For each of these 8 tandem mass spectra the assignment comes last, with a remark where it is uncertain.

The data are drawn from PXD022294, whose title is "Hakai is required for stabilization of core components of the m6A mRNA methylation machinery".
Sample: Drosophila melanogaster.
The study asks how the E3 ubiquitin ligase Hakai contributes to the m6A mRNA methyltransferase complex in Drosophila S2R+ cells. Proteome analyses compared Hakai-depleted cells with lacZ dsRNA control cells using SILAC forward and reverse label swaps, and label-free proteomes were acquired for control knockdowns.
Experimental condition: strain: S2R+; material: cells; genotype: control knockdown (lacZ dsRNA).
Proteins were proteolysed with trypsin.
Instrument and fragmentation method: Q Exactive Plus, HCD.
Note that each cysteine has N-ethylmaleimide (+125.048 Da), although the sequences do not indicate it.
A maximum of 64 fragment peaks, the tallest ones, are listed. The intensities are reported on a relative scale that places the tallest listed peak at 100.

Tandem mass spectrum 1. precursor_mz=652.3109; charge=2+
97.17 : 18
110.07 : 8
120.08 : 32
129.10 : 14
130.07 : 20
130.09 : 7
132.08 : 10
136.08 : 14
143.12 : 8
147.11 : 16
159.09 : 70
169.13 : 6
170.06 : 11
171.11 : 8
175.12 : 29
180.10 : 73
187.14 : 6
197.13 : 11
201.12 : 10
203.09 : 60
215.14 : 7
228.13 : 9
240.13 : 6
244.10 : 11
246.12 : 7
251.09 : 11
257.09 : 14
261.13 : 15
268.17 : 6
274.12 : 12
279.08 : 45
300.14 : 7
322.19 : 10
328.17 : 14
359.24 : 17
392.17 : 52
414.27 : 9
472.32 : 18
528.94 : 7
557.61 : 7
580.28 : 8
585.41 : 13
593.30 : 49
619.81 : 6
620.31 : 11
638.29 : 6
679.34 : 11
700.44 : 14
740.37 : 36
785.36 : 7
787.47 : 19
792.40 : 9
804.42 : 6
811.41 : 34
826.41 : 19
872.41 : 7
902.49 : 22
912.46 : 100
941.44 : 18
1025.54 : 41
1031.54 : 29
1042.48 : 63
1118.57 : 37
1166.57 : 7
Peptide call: M(ox)MITAFPSSFR
Certainty: 0.65
Other possibilities: MM(ox)ITAFPSSFR [0.35]
The doubt is over which residue is modified.
Species: Drosophila melanogaster
Measured neutral mass: 1302.607 Da
Peak labels, assuming the first: 120.08 immonium F | 175.12 y1 | 251.09 a2 | 279.08 b2 | 322.19 y2 | 328.17 b3-CH4SO | 392.17 b3 | 593.30 y5 | 740.37 y6 | 811.41 y7 | 912.46 y8 | 1025.54 y9
Likely also present: WSEDSDILAIR, 2+, precursor 652.83. Ions: 274.12 b2 | 359.24 y3 | 472.32 y4 | 585.41 y5 | 700.44 y6 | 787.47 y7 | 902.49 y8 | 1031.54 y9 | 1118.57 y10

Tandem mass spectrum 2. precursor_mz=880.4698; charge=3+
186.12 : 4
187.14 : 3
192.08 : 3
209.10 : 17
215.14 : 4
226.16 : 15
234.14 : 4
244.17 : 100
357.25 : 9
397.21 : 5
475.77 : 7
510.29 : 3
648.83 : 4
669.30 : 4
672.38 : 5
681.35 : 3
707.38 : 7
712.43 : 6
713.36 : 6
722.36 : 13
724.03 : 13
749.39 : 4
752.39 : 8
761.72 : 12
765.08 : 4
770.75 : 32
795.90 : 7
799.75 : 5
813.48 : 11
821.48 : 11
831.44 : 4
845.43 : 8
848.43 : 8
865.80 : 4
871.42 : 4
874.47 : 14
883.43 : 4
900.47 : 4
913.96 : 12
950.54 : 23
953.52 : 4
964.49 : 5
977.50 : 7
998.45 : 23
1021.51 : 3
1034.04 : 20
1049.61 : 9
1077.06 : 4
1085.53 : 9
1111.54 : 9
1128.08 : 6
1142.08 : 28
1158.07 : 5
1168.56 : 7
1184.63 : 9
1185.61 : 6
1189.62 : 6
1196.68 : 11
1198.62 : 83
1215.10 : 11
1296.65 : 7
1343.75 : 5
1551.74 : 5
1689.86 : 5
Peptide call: ITDPNRGEDIGKFFVHTNQLLPK
Certainty: 0.99
Other possibilities: none found
Precursor error: +0.3 ppm
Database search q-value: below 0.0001
Species: Drosophila melanogaster
Measured neutral mass: 2638.388 Da
Peak labels: 186.12 int. GK | 187.14 a2 | 215.14 b2 | 226.16 y2-H2O | 244.17 y2 | 357.25 y3 | 475.77 y8++ | 648.83 b12++ | 669.30 int. PNRGED | 672.38 y11++ | 712.43 y6 | 713.36 b13-H2O++ | 722.36 b13++ | 770.75 y20+++ | 795.90 b14++ | 813.48 y7 | 821.48 y14++ | 845.43 b15++ | 874.47 parent-H2O+++ | 883.43 b8 | 913.96 b16++ | 950.54 y8 | 964.49 b17++ | 998.45 b9 | 1021.51 b18++ | 1049.61 y9 | 1085.53 b19++ | 1111.54 b10 | 1142.08 b20++ | 1168.56 b11 | 1189.62 b21-H2O++ | 1196.68 y10 | 1198.62 b21++ | 1296.65 b12 | 1343.75 y11 | 1689.86 b15

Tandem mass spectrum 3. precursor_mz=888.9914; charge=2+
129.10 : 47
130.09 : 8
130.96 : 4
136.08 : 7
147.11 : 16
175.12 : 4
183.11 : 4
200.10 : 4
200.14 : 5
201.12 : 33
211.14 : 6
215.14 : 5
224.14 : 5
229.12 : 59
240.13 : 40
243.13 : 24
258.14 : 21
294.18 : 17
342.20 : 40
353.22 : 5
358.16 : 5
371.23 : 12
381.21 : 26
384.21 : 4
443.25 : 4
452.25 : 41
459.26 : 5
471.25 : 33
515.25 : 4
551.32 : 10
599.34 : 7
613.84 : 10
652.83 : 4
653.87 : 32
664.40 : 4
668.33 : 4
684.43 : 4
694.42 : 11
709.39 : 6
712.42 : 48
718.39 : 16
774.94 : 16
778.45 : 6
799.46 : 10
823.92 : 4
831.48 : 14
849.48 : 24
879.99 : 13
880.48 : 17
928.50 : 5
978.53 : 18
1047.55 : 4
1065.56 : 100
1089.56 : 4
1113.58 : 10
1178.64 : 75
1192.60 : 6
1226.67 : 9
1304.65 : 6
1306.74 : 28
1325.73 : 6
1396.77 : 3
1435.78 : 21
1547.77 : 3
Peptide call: DLLEKISEANLVASFK
Certainty: 0.99
Other possibilities: none found
Precursor error: +0.7 ppm
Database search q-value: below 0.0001
Species: Drosophila melanogaster
Measured neutral mass: 1775.968 Da
Peak labels: 129.10 y1-H2O | 130.09 y1-NH3 | 147.11 y1 | 201.12 a2 | 215.14 int. LE-CO | 229.12 b2 | 240.13 int. EK-H2O | 243.13 int. LE | 258.14 int. EK | 294.18 y2 | 342.20 b3 | 353.22 int. LEK-H2O | 371.23 int. LEK | 381.21 y3 | 443.25 a4 | 452.25 y4 | 471.25 b4 | 551.32 y5 | 599.34 b5 | 613.84 b11++ | 653.87 y12++ | 664.40 y6 | 684.43 a6 | 694.42 b6-H2O | 709.39 y13-H2O++ | 712.42 b6 | 718.39 y13++ | 774.94 y14++ | 778.45 y7 | 799.46 b7 | 831.48 y15++ | 849.48 y8 | 879.99 parent-H2O++ | 880.48 parent-NH3++ | 928.50 b8 | 978.53 y9 | 1047.55 y10-H2O | 1065.56 y10 | 1113.58 b10 | 1178.64 y11 | 1226.67 b11 | 1306.74 y12 | 1325.73 b12 | 1396.77 b13 | 1435.78 y13

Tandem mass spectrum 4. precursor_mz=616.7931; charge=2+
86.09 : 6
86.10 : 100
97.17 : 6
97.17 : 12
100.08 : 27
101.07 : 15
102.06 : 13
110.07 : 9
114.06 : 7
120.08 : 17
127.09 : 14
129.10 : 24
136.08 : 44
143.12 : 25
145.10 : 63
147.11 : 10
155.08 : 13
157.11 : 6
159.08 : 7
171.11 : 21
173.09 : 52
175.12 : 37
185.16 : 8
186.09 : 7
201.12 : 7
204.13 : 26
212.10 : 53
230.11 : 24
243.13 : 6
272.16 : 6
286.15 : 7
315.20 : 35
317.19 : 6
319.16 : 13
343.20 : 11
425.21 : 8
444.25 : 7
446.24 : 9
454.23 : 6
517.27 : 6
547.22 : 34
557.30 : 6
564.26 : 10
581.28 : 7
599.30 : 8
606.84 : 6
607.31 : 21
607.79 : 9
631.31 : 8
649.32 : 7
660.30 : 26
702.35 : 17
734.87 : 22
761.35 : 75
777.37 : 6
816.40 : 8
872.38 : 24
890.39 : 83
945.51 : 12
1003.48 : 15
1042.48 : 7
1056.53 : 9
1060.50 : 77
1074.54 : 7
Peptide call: ATGLETLCDGK
Certainty: 0.99
Other possibilities: none found
Precursor error: -3.1 ppm
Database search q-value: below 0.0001
Species: Drosophila melanogaster
Measured neutral mass: 1231.572 Da
Peak labels: 86.10 immonium L/I | 102.06 immonium E | 129.10 y1-H2O | 143.12 int. GL-CO | 145.10 a2 | 147.11 y1 | 155.08 b2-H2O | 159.08 int. TG | 171.11 int. GL | 173.09 b2 | 204.13 y2 | 212.10 b3-H2O | 230.11 b3 | 243.13 int. LE | 272.16 int. TGL | 315.20 a4 | 319.16 y3 | 343.20 b4 | 454.23 b5-H2O | 547.22 y4 | 581.28 y10++ | 607.79 parent-H2O++ | 660.30 y5 | 761.35 y6 | 872.38 y7-H2O | 890.39 y7 | 1003.48 y8 | 1042.48 y9-H2O | 1060.50 y9

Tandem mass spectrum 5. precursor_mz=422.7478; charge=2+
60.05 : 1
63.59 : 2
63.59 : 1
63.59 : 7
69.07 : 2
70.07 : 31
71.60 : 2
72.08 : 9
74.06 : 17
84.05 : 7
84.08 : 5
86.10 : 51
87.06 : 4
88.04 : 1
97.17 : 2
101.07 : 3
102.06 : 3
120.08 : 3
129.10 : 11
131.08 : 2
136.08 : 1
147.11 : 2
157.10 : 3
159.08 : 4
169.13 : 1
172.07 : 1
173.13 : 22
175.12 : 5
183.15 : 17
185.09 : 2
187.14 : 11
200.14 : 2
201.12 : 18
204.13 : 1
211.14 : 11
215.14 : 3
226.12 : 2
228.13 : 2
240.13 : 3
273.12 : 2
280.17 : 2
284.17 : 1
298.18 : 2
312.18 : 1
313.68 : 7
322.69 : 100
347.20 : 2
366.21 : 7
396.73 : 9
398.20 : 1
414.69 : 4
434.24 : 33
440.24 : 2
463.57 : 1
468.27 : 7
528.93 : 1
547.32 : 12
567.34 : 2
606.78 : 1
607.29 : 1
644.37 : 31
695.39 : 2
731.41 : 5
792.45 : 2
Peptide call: ISPLSATR
Certainty: 0.99
Other possibilities: none found
Precursor error: -0.4 ppm
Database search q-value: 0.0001
Species: Drosophila melanogaster
Measured neutral mass: 843.481 Da
Peak labels: 60.05 immonium S | 70.07 immonium P | 74.06 immonium T | 86.10 immonium L/I | 131.08 int. SA-CO | 157.10 int. SP-CO | 159.08 int. SA | 173.13 a2 | 175.12 y1 | 183.15 int. PL-CO | 185.09 int. SP | 201.12 b2 | 211.14 int. PL | 280.17 b3-H2O | 298.18 b3 | 313.68 y6-H2O++ | 322.69 y6++ | 347.20 y3 | 366.21 y7++ | 434.24 y4 | 547.32 y5 | 644.37 y6 | 731.41 y7

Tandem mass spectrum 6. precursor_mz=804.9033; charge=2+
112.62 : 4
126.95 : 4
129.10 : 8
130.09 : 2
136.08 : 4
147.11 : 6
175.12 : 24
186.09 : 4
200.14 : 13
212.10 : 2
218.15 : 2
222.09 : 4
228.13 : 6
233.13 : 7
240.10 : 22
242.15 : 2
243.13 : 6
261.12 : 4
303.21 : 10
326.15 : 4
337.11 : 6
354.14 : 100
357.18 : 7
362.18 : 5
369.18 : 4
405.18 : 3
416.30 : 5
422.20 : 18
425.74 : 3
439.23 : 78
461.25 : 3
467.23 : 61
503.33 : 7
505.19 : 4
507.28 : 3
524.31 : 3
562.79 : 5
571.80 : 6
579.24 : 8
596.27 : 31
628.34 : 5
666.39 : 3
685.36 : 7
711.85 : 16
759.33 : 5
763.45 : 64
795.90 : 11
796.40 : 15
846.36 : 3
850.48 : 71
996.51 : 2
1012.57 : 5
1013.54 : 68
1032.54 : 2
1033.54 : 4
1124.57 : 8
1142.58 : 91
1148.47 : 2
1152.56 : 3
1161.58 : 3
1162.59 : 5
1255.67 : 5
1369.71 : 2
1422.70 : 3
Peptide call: (pyro)-QQNIEYSPYSIKR
Certainty: 0.99
Other possibilities: none found
Precursor error: -1.4 ppm
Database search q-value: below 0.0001
Species: Drosophila melanogaster
Measured neutral mass: 1607.792 Da
Peak labels: 136.08 immonium Y | 175.12 y1 | 200.14 int. NI-CO | 212.10 a2 | 222.09 b2-H2O | 228.13 int. NI | 233.13 int. PY-CO | 240.10 b2 | 243.13 int. IE | 261.12 int. PY | 303.21 y2 | 326.15 a3 | 337.11 b3-NH3 | 354.14 b3 | 357.18 int. NIE | 416.30 y3 | 425.74 y7++ | 439.23 a4 | 467.23 b4 | 503.33 y4 | 507.28 y8++ | 562.79 y9-H2O++ | 571.80 y9++ | 579.24 b5-NH3 | 596.27 b5 | 628.34 y10++ | 666.39 y5 | 685.36 y11++ | 759.33 b6 | 763.45 y6 | 795.90 parent-H2O++ | 796.40 parent-NH3++ | 846.36 b7 | 850.48 y7 | 996.51 y8-NH3 | 1013.54 y8 | 1124.57 y9-H2O | 1142.58 y9 | 1255.67 y10 | 1369.71 y11

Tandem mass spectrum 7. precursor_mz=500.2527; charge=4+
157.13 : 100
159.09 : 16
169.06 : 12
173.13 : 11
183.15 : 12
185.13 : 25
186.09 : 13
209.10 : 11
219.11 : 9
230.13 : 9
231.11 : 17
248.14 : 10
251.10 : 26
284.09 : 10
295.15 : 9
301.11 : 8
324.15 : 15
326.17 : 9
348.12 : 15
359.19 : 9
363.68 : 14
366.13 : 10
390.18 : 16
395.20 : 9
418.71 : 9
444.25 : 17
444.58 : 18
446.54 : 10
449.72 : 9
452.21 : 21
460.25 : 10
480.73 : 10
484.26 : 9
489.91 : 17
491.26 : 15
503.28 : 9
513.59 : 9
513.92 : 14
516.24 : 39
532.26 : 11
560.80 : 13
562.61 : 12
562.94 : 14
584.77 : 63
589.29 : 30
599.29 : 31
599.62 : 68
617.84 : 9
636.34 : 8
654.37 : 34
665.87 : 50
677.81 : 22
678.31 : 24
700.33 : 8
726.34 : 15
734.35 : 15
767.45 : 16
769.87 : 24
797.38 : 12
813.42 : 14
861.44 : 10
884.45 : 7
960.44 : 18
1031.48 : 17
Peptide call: AIQFALWHAYAHGHYGR
Certainty: 0.99
Other possibilities: none found
Precursor error: +0.4 ppm
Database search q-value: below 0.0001
Species: Drosophila melanogaster
Measured neutral mass: 1996.982 Da
Peak labels: 157.13 a2 | 159.09 immonium W | 185.13 b2 | 209.10 int. HA | 219.11 int. FA | 295.15 y5++ | 324.15 int. WH | 363.68 y6++ | 390.18 y10+++ | 395.20 y3 | 452.21 y11+++ | 460.25 b4 | 480.73 y8++ | 484.26 b8++ | 489.91 y12+++ | 513.59 y13+++ | 513.92 y13+++ 13C | 516.24 y9++ | 532.26 y4 | 562.61 y14+++ | 562.94 y14+++ 13C | 584.77 y10++ | 589.29 y5 | 677.81 y11++ | 678.31 y11++ 13C | 726.34 y6 | 734.35 y12++ | 769.87 y13++ | 797.38 y7 | 960.44 y8 | 1031.48 y9

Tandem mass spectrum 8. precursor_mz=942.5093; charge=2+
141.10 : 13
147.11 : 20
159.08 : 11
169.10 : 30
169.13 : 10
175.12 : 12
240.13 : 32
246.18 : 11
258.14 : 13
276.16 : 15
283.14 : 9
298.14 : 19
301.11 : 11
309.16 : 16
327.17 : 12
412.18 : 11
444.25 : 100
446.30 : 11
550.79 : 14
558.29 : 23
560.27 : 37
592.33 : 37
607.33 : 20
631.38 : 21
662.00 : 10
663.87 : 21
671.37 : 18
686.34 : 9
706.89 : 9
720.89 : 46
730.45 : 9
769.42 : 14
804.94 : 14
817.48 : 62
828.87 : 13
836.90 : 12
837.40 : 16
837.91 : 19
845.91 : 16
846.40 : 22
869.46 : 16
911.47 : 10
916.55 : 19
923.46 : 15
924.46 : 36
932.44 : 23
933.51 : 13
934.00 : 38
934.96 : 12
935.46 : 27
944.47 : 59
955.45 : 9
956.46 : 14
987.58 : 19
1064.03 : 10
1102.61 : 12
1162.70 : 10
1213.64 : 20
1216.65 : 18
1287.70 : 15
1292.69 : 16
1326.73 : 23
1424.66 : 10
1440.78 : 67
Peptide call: RVAQHPFTYILNPAEK
Certainty: 0.99
Other possibilities: none found
Precursor error: -0.7 ppm
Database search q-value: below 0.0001
Species: Drosophila melanogaster
Measured neutral mass: 1883.004 Da
Peak labels: 141.10 int. PA-CO | 147.11 y1 | 169.10 int. PA | 258.14 y2-H2O | 276.16 y2 | 283.14 int. NPA | 298.14 int. PAE | 412.18 int. NPAE | 444.25 y4 | 550.79 b9++ | 558.29 y5 | 592.33 b5 | 607.33 b10++ | 663.87 b11++ | 671.37 y6 | 720.89 b12++ | 769.42 b13++ | 804.94 b14++ | 869.46 b15++ | 933.51 parent-H2O++ | 934.00 parent-NH3++ | 1213.64 b10 | 1292.69 y11 | 1326.73 b11 | 1440.78 b12